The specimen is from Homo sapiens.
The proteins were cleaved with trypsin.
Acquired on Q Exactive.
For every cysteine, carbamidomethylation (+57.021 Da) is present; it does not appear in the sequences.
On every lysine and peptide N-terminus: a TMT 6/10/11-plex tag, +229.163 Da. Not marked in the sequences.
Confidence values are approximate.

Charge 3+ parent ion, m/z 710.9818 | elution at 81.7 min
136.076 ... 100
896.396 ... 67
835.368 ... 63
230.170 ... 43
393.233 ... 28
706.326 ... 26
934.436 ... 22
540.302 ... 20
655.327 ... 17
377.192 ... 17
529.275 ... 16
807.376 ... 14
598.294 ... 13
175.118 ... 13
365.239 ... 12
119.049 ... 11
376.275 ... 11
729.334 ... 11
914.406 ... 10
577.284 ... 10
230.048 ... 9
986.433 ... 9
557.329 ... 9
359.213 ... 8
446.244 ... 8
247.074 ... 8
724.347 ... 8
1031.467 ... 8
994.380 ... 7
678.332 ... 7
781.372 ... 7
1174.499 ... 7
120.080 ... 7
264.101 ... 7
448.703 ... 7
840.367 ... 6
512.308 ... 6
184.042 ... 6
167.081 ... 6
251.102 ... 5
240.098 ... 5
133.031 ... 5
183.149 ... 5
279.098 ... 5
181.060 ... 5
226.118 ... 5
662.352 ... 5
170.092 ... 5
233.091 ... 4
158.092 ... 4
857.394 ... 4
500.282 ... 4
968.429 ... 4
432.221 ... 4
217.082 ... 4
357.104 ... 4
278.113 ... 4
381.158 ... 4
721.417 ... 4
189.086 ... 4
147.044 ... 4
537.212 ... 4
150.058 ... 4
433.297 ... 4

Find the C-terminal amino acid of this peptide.
Arginine, i.e. R.

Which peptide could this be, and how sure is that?
ESMEEVIEQMS(+79.97)PQER
Reliability: 0.99

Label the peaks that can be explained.
158.092 [y1-17]; 175.118 [y1]; 230.170 [whole tag]; 359.213 [b1]; 432.221 [y3]; 446.244 [b2]; 529.275 [y4]; 577.284 [b3]; 598.294 [y5-98]; 678.332 [a4]; 706.326 [b4]; 729.334 [y6-98]; 807.376 [a5]; 835.368 [b5]; 857.394 [y7-98]; 934.436 [b6]; 986.433 [y8-98]

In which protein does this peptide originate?
Zinc finger protein 3 homolog (ZFP3, Q96NJ6), residues 53 to 67.

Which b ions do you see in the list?
b1, b2, b3, b4, b5 and b6.